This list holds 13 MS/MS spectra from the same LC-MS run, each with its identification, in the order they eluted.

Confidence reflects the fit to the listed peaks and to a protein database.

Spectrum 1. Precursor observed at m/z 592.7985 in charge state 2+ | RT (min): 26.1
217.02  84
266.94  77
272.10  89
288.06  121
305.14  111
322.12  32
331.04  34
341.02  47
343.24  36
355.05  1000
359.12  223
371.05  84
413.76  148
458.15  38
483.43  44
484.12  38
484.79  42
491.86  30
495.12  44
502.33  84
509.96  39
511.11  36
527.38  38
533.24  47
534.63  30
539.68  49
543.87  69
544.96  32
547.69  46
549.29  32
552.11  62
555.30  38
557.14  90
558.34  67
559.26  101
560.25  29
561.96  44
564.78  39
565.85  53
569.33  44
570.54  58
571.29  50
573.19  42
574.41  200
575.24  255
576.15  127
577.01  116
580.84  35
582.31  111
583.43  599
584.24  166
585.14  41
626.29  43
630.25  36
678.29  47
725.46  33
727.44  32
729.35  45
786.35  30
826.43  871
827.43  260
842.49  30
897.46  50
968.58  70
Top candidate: TDAAPVATDAPR [secure, 99%]
Intensity explained: 45% | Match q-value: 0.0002 | Observed mass: 1183.582 Da
Identified fragments: b2+ (217.02) | y2+ (272.10) | b3+ (288.06) | a4+ (331.04) | b4-H2O+ (341.02) | y3+ (343.24) | b4+ (359.12) | y8++ (413.76) | y4+ (458.15) | b6+ (555.30) | y5+ (559.26) | y5+ iso1 (560.25) | prec-H2O++ (583.43) | b7+ (626.29) | y6+ (630.25) | b8+ (727.44) | y7+ (729.35) | y8+ (826.43) | y8+ iso1 (827.43) | b9+ (842.49) | y9+ (897.46) | y10+ (968.58)

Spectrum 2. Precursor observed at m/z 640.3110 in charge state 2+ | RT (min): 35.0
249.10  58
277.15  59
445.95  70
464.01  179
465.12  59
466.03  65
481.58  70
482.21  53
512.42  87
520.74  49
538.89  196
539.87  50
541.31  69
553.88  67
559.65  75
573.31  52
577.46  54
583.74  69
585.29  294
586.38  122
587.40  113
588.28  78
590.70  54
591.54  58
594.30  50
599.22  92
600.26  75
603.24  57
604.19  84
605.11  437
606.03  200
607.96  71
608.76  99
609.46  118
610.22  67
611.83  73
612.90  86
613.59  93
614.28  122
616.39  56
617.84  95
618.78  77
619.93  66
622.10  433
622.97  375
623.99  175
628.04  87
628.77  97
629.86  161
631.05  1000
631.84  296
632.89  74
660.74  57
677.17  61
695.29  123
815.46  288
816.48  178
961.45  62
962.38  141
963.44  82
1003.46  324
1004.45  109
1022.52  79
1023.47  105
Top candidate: LYSDSEPIEAR [probable, 90%]
Intensity explained: 26% | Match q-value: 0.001 | Observed mass: 1278.607 Da
Identified fragments: a2+ (249.10) | b2+ (277.15) | y10++ (583.74) | y5+ (585.29) | y5+ iso1 (586.38) | prec-H2O++ (631.05) | b6-H2O+ (677.17) | b6+ (695.29) | y9+ (1003.46) | y9+ iso1 (1004.45)

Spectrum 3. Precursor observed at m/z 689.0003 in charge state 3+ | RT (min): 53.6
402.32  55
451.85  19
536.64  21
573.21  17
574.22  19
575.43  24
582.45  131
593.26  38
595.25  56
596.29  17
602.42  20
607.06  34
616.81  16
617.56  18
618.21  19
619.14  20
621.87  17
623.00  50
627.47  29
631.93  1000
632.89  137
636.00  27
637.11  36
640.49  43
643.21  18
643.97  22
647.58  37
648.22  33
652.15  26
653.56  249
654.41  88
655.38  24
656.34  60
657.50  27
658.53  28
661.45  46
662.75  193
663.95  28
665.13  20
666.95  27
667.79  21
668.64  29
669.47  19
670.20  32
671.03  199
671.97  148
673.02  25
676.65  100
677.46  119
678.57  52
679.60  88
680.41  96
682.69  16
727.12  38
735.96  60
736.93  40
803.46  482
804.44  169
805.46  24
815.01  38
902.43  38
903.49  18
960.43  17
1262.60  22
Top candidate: HC[Carbamidomethyl]PAEPPTC[Carbamidomethyl]LVPLPEGYK [probable, 90%]
Intensity explained: 47% | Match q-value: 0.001 | Observed mass: 2063.979 Da
Identified fragments: y7++ (402.32) | b10++ (582.45) | y5+ (593.26) | b5+ (595.25) | b5+ iso1 (596.29) | b11++ (631.93) | b12++ (680.41) | y13++ (735.96) | y7+ (803.46) | y7+ iso1 (804.44) | y8+ (902.43) | y8+ iso1 (903.49) | b11+ (1262.60)

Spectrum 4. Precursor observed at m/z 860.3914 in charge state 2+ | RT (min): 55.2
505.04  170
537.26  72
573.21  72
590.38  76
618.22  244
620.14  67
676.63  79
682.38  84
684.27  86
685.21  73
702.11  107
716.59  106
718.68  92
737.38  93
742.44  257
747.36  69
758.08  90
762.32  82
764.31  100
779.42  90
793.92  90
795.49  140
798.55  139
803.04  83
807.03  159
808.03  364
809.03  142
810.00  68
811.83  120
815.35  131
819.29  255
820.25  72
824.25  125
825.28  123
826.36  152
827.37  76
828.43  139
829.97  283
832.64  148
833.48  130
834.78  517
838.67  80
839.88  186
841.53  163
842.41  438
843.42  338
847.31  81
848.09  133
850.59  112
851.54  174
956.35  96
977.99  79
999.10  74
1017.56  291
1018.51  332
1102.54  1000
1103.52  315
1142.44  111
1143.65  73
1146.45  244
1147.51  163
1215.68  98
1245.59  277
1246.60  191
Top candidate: DMEEIPAAVTDASENK [probable, 90%]
Intensity explained: 24% | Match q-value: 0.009 | Observed mass: 1718.768 Da
Identified fragments: b4+ (505.04) | a5+ (590.38) | b5+ (618.22) | y14++ (737.38) | y7-NH3+ (747.36) | y7+ (764.31) | y15++ (803.04) | prec-H2O++ (851.54) | b9+ (956.35) | y11+ (1102.54) | y11+ iso1 (1103.52) | y12+ (1215.68)

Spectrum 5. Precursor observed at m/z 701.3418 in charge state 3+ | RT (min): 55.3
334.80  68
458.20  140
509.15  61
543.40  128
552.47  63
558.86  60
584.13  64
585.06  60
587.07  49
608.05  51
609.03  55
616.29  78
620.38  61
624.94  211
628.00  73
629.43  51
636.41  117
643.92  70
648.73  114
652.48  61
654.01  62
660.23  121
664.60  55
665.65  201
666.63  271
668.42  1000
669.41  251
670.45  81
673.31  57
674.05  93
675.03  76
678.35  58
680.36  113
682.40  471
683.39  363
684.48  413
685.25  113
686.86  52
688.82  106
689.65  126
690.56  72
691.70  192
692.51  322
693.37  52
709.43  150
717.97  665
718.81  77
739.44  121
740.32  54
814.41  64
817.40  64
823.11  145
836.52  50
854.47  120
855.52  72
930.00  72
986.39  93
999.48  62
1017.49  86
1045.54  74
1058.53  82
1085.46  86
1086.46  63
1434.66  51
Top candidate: NEC[Carbamidomethyl]INHAFVYDAPLPVSR [probable, 90%]
Intensity explained: 48% | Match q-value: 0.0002 | Observed mass: 2101.004 Da
Identified fragments: y6++ (334.80) | y4+ (458.20) | y9++ (509.15) | b9++ (543.40) | y10++ (558.86) | b10++ (624.94) | y6+ (668.42) | y6+ iso1 (669.41) | b11-H2O++ (673.31) | b11++ (682.40) | b12++ (717.97) | y7+ (739.44) | b14++ (823.11) | y8-H2O+ (836.52) | y8+ (854.47) | y8+ iso1 (855.52) | y16++ (930.00) | b8+ (986.39) | y9-H2O+ (999.48) | y9+ (1017.49) | b9+ (1085.46) | b9+ iso1 (1086.46) | b12+ (1434.66)

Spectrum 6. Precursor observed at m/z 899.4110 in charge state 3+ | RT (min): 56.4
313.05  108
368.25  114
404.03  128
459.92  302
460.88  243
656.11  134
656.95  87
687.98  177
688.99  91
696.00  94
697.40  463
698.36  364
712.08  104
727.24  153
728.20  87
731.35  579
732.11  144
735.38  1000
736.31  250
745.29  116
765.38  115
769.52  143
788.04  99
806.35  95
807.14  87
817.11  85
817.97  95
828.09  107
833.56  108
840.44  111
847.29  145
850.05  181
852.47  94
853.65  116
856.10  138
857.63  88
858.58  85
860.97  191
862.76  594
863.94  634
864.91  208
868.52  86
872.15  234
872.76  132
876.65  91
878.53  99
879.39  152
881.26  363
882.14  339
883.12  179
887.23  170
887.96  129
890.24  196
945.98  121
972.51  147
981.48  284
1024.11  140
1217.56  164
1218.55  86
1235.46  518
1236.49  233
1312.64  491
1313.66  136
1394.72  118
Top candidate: NVAIDDDEYSLPQDDEAAPPPPAEK [probable, 90%]
Intensity explained: 29% | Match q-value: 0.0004 | Observed mass: 2695.211 Da
Identified fragments: y7++ (368.25) | y14++ (731.35) | y7+ (735.38) | y7+ iso1 (736.31) | y15++ (788.04) | y8+ (806.35) | b8+ (872.15) | b17++ (945.98) | b18-H2O++ (972.51) | b18++ (981.48) | b11-H2O+ (1217.56) | b11-H2O+ iso1 (1218.55) | b11+ (1235.46)

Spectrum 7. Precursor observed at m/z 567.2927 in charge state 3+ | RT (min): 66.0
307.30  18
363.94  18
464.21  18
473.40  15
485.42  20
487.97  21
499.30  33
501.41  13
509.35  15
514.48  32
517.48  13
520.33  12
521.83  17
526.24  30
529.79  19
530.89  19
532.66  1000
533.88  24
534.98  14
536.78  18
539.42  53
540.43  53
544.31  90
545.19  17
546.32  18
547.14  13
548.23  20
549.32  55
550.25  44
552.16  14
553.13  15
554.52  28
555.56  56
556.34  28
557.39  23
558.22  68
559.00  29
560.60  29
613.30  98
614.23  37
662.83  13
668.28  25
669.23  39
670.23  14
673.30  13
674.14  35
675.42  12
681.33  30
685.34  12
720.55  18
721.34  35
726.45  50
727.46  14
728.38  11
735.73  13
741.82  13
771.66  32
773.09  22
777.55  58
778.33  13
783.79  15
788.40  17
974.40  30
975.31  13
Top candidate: SAVNTAEDWLNPAAIK [probable, 90%]
Intensity explained: 17% | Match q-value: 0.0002 | Observed mass: 1698.856 Da
Identified fragments: y5+ (499.30) | y9++ (514.48) | b6-H2O+ (526.24) | b6+ or b10++ (544.31) | y6+ (613.30) | y7+ (726.45) | y7+ iso1 (727.46) | b15++ (777.55) | b9+ (974.40) | b9+ iso1 (975.31)

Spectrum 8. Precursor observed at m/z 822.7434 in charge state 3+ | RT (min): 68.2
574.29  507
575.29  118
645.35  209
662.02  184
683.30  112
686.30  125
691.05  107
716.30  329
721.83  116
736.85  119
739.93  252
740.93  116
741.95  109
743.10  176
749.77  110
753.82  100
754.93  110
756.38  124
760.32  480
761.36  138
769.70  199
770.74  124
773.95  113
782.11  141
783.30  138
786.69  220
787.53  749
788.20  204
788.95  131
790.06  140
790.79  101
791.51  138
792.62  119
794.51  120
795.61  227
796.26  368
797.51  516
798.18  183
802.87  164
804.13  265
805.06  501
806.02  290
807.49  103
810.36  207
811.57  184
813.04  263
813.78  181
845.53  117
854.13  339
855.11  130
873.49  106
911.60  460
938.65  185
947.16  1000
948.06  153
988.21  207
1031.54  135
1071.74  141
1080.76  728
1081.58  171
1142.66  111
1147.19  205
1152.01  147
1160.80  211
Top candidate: NPALGHPIEYIC[Carbamidomethyl]LDLDAPAVC[Carbamidomethyl]K [probable, 90%]
Intensity explained: 38% | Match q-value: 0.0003 | Observed mass: 2465.208 Da
Identified fragments: y5+ (574.29) | y5+ iso1 (575.29) | y6+ (645.35) | b12++ (683.30) | b13++ (739.93) | y7+ (760.32) | y7+ iso1 (761.36) | y13++ (769.70) | b14++ (797.51) | b15++ (854.13) | y8+ (873.49) | b16++ (911.60) | b17++ (947.16) | b20++ (1080.76) | b21++ (1160.80)

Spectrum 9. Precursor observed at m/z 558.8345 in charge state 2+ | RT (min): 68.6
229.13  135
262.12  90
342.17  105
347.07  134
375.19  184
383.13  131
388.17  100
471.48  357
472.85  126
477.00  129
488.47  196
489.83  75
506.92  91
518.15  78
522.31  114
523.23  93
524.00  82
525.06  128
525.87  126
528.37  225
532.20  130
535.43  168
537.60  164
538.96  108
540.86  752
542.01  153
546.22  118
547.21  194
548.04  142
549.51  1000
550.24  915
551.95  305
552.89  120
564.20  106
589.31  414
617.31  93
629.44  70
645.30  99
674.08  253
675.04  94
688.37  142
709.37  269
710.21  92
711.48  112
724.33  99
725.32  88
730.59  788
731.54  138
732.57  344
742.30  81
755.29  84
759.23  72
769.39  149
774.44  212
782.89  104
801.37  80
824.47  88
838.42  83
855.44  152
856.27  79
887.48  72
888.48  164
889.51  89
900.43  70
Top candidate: LDSLVTLLSR [probable, 95%]
Intensity explained: 24% | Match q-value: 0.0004 | Observed mass: 1115.654 Da
Identified fragments: b2+ (229.13) | y2+ (262.12) | y3+ (375.19) | prec-H2O++ (549.51) | y5+ (589.31) | b6+ (629.44) | y6+ (688.37) | b7-H2O+ (724.33) | b7+ (742.30) | y7+ (801.37) | b8+ (855.44) | b8+ iso1 (856.27) | y8+ (888.48) | y8+ iso1 (889.51)

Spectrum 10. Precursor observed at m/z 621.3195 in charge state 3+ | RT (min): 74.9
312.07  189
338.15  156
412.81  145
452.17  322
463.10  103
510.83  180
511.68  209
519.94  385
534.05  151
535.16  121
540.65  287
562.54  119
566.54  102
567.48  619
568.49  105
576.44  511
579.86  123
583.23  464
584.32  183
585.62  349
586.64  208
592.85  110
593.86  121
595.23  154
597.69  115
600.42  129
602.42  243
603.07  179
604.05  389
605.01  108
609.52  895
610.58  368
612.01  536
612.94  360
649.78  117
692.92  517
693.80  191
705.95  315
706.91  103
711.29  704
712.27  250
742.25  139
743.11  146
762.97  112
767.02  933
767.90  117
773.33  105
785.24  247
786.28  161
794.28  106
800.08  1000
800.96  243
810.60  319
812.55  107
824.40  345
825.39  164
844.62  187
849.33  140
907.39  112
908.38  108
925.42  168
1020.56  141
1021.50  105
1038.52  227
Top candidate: ELSPQDAALLIQMNYR [secure, 99%]
Intensity explained: 40% | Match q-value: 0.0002 | Observed mass: 1860.937 Da
Identified fragments: y2+ (338.15) | y6++ (412.81) | y3+ (452.17) | b10++ (519.94) | b11-H2O++ (567.48) | b11++ (576.44) | y4+ (583.23) | y4+ iso1 (584.32) | b13++ (705.95) | y5+ (711.29) | y5+ iso1 (712.27) | b14++ (762.97) | y13++ (767.02) | y14++ (810.60) | y6+ (824.40) | y6+ iso1 (825.39) | b15++ (844.62) | b9-H2O+ (907.39) | b9+ (925.42) | b10+ (1038.52)

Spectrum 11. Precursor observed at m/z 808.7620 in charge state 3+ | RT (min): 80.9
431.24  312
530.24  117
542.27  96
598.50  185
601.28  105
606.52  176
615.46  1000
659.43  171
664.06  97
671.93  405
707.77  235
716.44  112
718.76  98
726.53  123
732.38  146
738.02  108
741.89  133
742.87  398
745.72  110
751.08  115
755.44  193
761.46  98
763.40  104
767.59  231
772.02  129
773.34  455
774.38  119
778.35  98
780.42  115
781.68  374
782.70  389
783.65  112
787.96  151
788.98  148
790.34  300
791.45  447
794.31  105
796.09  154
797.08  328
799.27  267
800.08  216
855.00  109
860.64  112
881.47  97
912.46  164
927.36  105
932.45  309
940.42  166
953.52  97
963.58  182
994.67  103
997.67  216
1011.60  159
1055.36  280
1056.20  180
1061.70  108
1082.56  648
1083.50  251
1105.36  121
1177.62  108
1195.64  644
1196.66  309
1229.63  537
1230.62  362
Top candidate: NSIALEQALAAIPSIDSEAVQQR [secure, 99%]
Intensity explained: 49% | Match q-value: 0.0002 | Observed mass: 2423.264 Da
Identified fragments: y3+ (431.24) | y4+ (530.24) | b11++ (542.27) | b12++ (598.50) | y5+ (601.28) | y11++ (615.46) | y12++ (671.93) | b15-H2O++ (738.02) | y14++ (742.87) | b18++ (912.46) | y8+ (932.45) | b9+ (940.42) | y18++ (963.58) | b20++ (997.67) | b10+ (1011.60) | b21++ (1061.70) | b11+ (1082.56) | b11+ iso1 (1083.50) | b12-H2O+ (1177.62) | b12+ (1195.64) | b12+ iso1 (1196.66) | y11+ (1229.63) | y11+ iso1 (1230.62)

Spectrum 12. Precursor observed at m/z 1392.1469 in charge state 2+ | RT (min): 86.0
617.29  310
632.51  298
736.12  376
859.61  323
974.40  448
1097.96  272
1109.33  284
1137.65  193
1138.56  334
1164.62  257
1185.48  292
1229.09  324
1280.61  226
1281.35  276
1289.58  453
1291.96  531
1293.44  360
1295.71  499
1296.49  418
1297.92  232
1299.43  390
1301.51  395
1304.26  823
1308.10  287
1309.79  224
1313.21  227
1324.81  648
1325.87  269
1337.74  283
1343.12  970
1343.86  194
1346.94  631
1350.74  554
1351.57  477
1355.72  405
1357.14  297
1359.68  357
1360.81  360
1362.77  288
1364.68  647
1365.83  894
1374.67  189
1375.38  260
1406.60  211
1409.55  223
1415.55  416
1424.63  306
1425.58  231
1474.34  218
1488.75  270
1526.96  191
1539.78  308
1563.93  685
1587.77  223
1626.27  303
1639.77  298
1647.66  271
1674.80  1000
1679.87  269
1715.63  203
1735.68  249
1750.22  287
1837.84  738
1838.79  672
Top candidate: AFC[Carbamidomethyl]DLEPIYSYEGTYDINSLVTGR [probable, 90%]
Intensity explained: 28% | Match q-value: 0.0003 | Observed mass: 2782.279 Da
Identified fragments: y6+ (632.51) | b6+ (736.12) | y8+ (859.61) | y9+ (974.40) | b9+ (1109.33) | y10+ (1137.65) | y12+ (1295.71) | b11+ (1359.68) | b11+ iso1 (1360.81) | y13-H2O+ (1406.60) | y13+ (1424.63) | y13+ iso1 (1425.58) | b12+ (1488.75) | y14+ (1587.77) | y15+ (1674.80) | y16+ (1837.84) | y16+ iso1 (1838.79)

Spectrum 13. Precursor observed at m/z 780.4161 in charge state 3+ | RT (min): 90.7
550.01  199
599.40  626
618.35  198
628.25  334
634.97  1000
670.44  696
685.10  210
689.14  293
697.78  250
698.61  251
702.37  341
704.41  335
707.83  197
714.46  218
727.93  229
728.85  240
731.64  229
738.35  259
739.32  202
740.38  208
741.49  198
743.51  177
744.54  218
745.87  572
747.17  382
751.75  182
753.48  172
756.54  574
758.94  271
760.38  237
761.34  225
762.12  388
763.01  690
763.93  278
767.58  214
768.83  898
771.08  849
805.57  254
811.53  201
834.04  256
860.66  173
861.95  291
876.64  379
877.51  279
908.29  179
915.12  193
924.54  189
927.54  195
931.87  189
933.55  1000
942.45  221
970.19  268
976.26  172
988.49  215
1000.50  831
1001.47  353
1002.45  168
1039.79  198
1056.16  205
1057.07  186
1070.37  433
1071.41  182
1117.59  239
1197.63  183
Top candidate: WTVQQAAELAVAAPTIAASLDGR [probable, 90%]
Intensity explained: 20% | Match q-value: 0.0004 | Observed mass: 2338.226 Da
Identified fragments: b11++ (599.40) | y6+ (618.35) | b12++ (634.97) | b13++ (670.44) | b6+ (714.46) | y10+ (1000.50) | y10+ iso1 (1001.47) | b11+ (1197.63)

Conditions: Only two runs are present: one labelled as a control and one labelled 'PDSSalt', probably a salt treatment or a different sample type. Protease used: trypsin. The fragments were produced by CID. The fragment scans are low resolution (about ±0.5 m/z).